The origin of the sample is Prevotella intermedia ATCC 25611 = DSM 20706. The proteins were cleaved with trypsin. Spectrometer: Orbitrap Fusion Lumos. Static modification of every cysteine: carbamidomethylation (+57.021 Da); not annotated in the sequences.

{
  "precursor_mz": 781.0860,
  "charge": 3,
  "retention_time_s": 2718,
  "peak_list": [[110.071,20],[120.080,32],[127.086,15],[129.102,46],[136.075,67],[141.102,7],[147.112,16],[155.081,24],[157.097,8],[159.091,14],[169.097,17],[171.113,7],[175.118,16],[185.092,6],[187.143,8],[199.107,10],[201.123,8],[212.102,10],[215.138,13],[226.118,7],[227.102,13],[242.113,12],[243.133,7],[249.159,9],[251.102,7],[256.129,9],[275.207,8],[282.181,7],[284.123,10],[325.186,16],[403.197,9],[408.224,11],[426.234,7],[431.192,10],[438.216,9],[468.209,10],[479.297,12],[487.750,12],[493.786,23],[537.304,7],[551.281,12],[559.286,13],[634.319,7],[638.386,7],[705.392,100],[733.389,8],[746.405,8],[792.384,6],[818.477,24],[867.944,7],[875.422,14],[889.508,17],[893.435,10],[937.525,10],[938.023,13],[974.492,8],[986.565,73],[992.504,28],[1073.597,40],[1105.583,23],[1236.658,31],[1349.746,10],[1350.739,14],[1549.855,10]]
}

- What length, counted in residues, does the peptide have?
  Residues: 22.

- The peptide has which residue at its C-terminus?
  K, that is, lysine.

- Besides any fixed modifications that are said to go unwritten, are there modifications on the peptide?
  No.

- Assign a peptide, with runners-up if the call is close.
  GPSPEPNLTVLYSPALPEGFKK (0.99)

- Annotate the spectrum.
  y1 (147.112); y2 (275.207); y4 (479.297); y6 (705.392); y7 (818.477); y8 (889.508); y9 (986.565); y9^2 (493.786); y10 (1073.597); y10^2 (537.304); y11 (1236.658); y12 (1349.746); y14 (1549.855); y17^2 (937.525); b2 (155.081); b3 (242.113); b5 (468.209); b8 (792.384); b9 (893.435); b10 (992.504); b11 (1105.583); y1-H2O (129.102); b9-H2O (875.422); b10-H2O (974.492); a2 (127.086); internal PA-CO (141.102); internal PS-CO (157.097); internal PA (169.097); internal PS (185.092); internal LT-CO (187.143); internal PE-CO (199.107); internal TV (201.123); internal PN (212.102); internal LT (215.138); internal PE (227.102); internal YS (251.102); internal SPA (256.129); internal PAL (282.181); internal PEG (284.123); internal PNL (325.186); internal PNLT (426.234); internal PEGF (431.192); internal PEPNL (551.281); internal PEGFK (559.286); internal PNLTVL (638.386); imm F (120.080); imm Y (136.075); y17^2 isotope (938.023); y12 isotope (1350.739)

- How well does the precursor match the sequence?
  Taking 781.0861 as the calculated m/z, the error equals -0.2 ppm.

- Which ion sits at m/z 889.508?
  What appears at m/z 889.508 is y8, namely the last 8 residues (ALPEGFKK), charge 1+.

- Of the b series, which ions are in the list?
  b2, b3, b5, b8, b9, b10 and b11.

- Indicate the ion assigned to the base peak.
  Identity of m/z 705.392: y6 - the last 6 residues (PEGFKK), charge 1+.